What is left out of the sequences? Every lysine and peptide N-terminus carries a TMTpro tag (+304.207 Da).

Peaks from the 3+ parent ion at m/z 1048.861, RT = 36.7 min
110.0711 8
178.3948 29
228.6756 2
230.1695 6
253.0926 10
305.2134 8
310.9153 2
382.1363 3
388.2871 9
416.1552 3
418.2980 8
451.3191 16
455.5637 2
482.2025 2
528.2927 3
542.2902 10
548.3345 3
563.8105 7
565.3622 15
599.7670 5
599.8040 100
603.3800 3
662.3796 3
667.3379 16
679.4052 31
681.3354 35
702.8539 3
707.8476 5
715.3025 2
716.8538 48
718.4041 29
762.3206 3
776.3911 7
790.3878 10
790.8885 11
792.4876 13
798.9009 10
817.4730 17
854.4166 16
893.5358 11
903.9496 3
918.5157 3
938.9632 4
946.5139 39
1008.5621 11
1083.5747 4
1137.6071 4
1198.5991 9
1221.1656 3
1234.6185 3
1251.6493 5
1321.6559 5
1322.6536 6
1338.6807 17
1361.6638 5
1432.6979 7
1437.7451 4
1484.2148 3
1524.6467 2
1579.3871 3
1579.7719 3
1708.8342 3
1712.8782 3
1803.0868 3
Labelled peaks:
m/z 451.3191: y1
m/z 565.3622: y2
m/z 679.4052: y3
m/z 792.4876: y4
m/z 893.5358: y5
m/z 1008.5621: y6
m/z 1137.6071: y7
m/z 1251.6493: y8
m/z 1338.6807: y9
m/z 1437.7451: y10
m/z 1712.8782: y12
m/z 418.2980: b1
m/z 603.3800: b3
m/z 718.4041: b4
m/z 817.4730: b5
m/z 946.5139: b6
m/z 1083.5747: b7
m/z 542.2902: b7(2+)
m/z 1198.5991: b8
m/z 599.8040: b8(2+)
m/z 1361.6638: b9
m/z 681.3354: b9(2+)
m/z 1432.6979: b10
m/z 716.8538: b10(2+)
m/z 1579.7719: b11
m/z 790.3878: b11(2+)
m/z 854.4166: b12(2+)
m/z 903.9496: b13(2+)
m/z 548.3345: y2-NH3
m/z 662.3796: y3-NH3
m/z 1234.6185: y8-NH3
m/z 1321.6559: y9-NH3
m/z 707.8476: b10-H2O(2+)
m/z 918.5157: a6
m/z 253.0926: internal HD
m/z 382.1363: internal EHD
m/z 416.1552: internal HDY
m/z 110.0711: Imm-H
m/z 305.2134: whole tag
m/z 790.8885: b11(2+) M+1
m/z 1322.6536: y9-NH3 M+1
Interpretation: LNADVEHDYAFQVSNEDTINNK
Confidence in the match: 99%
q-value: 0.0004
From protein: Glucose-signaling factor 2 (GSF2, Q04697)
Precursor neutral mass: 3143.561 Da

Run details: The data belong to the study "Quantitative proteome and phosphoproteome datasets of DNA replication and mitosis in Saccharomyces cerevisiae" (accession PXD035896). Sample species: Saccharomyces cerevisiae. Cells harvested by centrifugation, rinsed with 20% TCA, digested, TMT-labelled and multiplexed; proteome and phosphopeptide-enriched fractions analysed on Orbitrap Fusion Lumos and Orbitrap Eclipse. Conditions of this sample: strain: W303; material: cells; genotype: wild type; medium: YEPD (yeast extract, peptone, glucose); method: TMT isobaric labelling. Proteins were subjected to digestion with trypsin. Acquired with HCD fragmentation.